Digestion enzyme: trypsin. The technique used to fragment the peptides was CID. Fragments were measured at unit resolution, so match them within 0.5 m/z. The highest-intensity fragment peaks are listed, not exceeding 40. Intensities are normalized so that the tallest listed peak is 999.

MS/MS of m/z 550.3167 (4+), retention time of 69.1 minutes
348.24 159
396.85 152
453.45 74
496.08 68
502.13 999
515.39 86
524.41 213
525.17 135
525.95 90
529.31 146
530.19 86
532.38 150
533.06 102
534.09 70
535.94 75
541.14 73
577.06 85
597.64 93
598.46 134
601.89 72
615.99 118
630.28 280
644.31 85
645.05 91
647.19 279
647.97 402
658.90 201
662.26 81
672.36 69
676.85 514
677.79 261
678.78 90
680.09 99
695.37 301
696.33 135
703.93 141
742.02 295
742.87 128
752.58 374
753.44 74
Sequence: [+57.0215]-ISRPIAPIFIRDFETLPR
Match confidence: speculative, 35%
Not ruled out: none of these, fair, 65%
Observed mass: 2197.238 Da
Annotated peaks: y12^3 502.13, y17^3 676.85, y12^2 752.58, b6 695.37, b6^2 348.24, b7^2 396.85, y11^2 703.93, b6 13C 696.33, b8^2 453.45